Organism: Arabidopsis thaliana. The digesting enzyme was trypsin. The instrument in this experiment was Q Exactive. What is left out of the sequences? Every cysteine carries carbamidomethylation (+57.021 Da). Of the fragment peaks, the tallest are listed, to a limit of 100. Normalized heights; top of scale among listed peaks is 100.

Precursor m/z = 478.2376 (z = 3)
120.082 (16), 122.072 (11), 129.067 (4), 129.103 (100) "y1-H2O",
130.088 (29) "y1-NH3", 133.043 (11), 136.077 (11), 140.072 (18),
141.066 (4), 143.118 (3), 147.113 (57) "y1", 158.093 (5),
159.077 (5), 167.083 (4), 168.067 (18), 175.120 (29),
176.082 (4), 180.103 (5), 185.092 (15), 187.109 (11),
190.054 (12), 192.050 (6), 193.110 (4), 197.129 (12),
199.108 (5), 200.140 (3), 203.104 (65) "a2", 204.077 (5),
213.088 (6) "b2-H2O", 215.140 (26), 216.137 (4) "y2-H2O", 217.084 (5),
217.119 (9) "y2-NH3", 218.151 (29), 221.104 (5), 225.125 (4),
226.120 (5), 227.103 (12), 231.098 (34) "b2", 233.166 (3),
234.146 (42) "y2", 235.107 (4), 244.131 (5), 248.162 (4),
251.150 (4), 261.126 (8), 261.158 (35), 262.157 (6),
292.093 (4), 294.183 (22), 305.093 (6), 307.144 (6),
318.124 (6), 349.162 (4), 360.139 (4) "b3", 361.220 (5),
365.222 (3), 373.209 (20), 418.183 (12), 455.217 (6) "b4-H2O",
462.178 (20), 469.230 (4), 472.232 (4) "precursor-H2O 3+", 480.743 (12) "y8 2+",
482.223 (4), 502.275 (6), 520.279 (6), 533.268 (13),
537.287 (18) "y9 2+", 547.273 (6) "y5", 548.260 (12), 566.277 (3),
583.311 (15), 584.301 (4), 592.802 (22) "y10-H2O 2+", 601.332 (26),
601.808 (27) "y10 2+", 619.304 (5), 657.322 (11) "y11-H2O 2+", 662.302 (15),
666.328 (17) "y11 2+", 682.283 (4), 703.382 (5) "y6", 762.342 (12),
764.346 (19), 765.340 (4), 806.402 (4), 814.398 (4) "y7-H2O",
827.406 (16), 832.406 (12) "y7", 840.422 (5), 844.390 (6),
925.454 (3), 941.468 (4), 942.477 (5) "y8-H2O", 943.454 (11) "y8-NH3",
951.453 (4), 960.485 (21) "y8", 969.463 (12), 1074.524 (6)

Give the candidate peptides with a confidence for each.
TEEIQERPSESK
ID confidence: 0.99

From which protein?
Similarity to heat shock protein (Q9FND5), residues 622 to 633; number of other genes with the same peptide: 5.